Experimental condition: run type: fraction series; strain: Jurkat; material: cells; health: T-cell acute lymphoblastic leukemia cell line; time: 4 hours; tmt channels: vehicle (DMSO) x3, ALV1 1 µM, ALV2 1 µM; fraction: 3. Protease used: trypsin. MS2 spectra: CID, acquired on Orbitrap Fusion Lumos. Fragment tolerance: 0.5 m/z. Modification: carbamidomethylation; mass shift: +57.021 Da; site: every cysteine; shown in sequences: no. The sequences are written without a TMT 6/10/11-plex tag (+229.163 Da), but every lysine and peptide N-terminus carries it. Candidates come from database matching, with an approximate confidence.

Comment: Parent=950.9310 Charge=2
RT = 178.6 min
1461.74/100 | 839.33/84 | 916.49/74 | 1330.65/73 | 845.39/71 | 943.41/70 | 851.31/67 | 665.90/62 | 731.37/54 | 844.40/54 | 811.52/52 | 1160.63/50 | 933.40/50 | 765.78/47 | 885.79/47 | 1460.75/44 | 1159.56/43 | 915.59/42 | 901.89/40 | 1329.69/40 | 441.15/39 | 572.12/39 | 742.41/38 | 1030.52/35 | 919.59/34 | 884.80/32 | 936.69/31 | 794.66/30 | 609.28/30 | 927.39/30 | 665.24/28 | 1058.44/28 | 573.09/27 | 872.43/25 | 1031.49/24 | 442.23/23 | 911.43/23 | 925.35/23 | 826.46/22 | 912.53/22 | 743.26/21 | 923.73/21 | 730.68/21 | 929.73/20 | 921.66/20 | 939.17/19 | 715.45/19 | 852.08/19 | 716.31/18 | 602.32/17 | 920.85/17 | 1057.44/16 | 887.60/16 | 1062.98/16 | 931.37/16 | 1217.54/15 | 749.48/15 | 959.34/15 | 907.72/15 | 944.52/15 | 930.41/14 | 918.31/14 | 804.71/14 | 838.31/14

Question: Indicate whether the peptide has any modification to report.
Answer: No.

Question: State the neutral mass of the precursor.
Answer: Evaluating 2 × (m/z − 1.00728) gives 1899.847 Da.

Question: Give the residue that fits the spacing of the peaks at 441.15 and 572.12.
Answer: Difference 130.97, in line with methionine (M) (residue mass 131.04).

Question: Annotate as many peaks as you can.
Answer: 441.15 is y3 +CFD | 572.12 is y4 +M | 742.41 is y6 +GL | 1057.44 is y9 +VSE | 602.32 is b4 | 715.45 is b5 +L | 844.40 is b6 +E | 943.41 is b7 +V | 1030.52 is b8 +S | 1159.56 is b9 +E | 1329.69 is b11 +GL | 1460.75 is b12 +M | 826.46 is b6-H2O | 743.26 is y6 isotope | 944.52 is b7 isotope | 1031.49 is b8 isotope

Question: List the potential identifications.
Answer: AGEDLEVSEGLMCFD
Confidence in the match: confident

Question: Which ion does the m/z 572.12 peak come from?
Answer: m/z 572.12 is identified as y4, representing the last 4 residues (MCFD), charge 1+.

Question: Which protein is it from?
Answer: Activating signal cointegrator 1 complex subunit 3 (ASCC3, Q8N3C0), residues 354 to 368.

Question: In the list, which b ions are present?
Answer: b4, b5, b6, b7, b8, b9, b11 and b12.

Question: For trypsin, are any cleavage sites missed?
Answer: No.